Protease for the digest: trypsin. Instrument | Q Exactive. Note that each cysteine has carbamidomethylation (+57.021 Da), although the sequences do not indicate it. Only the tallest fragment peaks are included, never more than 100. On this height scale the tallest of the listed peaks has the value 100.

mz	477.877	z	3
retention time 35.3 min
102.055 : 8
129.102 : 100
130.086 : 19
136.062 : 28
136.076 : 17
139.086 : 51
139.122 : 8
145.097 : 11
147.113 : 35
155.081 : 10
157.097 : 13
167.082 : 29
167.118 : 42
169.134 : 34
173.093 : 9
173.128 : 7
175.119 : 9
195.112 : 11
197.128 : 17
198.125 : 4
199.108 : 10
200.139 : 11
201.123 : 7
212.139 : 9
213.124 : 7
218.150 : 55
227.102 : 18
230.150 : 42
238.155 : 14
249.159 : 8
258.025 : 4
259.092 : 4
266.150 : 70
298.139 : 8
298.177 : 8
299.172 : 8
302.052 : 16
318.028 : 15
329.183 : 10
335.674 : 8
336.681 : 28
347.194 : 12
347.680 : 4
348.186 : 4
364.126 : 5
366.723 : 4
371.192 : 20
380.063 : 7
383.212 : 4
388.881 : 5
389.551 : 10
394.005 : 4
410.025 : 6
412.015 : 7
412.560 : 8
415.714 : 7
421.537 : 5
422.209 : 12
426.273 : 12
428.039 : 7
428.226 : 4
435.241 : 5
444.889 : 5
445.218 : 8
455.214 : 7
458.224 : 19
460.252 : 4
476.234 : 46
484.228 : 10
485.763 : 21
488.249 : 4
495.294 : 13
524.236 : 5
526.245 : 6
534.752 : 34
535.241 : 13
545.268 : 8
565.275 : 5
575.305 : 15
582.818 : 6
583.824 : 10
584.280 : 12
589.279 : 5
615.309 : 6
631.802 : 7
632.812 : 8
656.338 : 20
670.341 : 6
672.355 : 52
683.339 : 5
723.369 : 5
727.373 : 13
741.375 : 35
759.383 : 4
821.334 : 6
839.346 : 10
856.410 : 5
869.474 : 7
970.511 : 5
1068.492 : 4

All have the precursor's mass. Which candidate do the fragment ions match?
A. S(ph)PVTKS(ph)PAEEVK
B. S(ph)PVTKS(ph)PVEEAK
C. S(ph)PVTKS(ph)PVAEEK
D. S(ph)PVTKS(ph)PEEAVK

B, S(ph)PVTKS(ph)PVEEAK. Totals of matched b and y ions: 11 for A, 14 for B, 12 for C and 11 for D.

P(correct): 0.99
Peak labels: imm E (102.055); y1-H2O (129.102); y1-NH3 (130.086); y1 (147.113); b2-H3PO4 (167.082); internal-PV-CO (169.134); internal-PV (197.128); y2-H2O (200.139); y2-NH3 (201.123); internal-TK-H2O (212.139); y2 (218.150); internal-TK (230.150); internal-EE (259.092); b3-H3PO4 (266.150); internal-PVT (298.177); y3-H2O (329.183); y6^2 (336.681); y3 (347.194); b3 (364.126); y7-H3PO4^2 (371.192); y11^3 (422.209); internal-PVTK (426.273); y8-H3PO4^2 (435.241); p-H3PO4^3 (445.218); internal-PVEE (455.214); y4-H2O (458.224); y4 (476.234); y8^2 (484.228); y9-H3PO4^2 (485.763); b5-H3PO4 (495.294); y9^2 (534.752); y5 (575.305); y11-H3PO4^2 (583.824); y10^2 (584.280); y11^2 (632.812); y6 (672.355); y7-H3PO4 (741.375); y7 (839.346); y8-H3PO4 (869.474); y9-H3PO4 (970.511); y9 (1068.492)